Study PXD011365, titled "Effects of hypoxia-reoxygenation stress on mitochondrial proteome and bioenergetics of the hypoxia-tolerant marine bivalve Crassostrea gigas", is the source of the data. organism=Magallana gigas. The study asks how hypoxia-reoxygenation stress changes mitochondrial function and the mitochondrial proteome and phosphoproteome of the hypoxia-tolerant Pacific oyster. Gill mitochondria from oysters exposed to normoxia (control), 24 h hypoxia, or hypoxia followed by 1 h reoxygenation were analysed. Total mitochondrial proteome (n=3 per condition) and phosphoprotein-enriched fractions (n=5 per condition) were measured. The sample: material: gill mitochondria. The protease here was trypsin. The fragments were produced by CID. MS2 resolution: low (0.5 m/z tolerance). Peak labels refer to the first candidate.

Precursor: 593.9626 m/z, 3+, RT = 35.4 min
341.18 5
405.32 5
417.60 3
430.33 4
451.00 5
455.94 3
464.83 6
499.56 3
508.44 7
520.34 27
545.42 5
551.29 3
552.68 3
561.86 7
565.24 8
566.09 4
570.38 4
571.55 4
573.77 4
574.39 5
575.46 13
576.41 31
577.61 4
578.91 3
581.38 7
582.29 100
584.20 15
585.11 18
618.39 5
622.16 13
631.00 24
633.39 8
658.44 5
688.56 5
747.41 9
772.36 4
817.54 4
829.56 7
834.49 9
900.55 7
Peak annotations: 405.32 y3+, 520.34 y4+, 633.39 y5+, 747.41 y6+, 834.49 y7+, 561.86 y10++, 618.39 y11++, 545.42 b5+, 658.44 b6+, 430.33 b8++, 574.39 b11++, 631.00 b12++, 688.56 b13++, 622.16 b12-H2O++
Putative peptide: KSDTLLNSSSNLDTER, confident, 99%
PTMs: none; Intensity explained: 32%; Bonds covered: 8 of 15; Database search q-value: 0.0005; Order taken from the database: K1-L5, N7-S8, T14-R16